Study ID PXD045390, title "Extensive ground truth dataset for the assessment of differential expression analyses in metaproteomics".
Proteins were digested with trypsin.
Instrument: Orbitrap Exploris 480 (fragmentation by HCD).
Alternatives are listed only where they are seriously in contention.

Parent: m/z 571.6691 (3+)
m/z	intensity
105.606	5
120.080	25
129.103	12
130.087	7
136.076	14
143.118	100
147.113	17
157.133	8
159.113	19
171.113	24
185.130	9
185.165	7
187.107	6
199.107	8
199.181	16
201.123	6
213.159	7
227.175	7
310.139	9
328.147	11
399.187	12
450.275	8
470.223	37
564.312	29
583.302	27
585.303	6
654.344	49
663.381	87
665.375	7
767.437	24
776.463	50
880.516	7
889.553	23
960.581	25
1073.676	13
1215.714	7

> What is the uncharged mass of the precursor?
Using (m/z − 1.00728) × 3, the mass is 1711.985 Da.

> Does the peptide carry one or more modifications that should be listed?
No reportable modification.

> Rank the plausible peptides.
{"GIPTEAAIALIVNGFVK": "99%"}

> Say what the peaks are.
120.08 (F immonium), 129.10 (y1-H2O), 130.09 (y1-NH3), 143.12 (a2), 147.11 (y1), 157.13 (int. AI-CO), 171.11 (b2), 185.13 (int. AI), 185.17 (int. IV-CO), 199.11 (int. PT), 199.18 (int. LI-CO), 213.16 (int. IV), 227.18 (int. LI), 310.14 (int. PTE-H2O), 328.15 (int. PTE), 399.19 (int. PTEA), 450.28 (y4), 470.22 (int. PTEAA), 564.31 (y5), 663.38 (y6), 776.46 (y7), 889.55 (y8), 960.58 (y9), 1073.68 (y10)

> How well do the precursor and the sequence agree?
The deviation from the calculated m/z of 571.6697 is -1.0 ppm.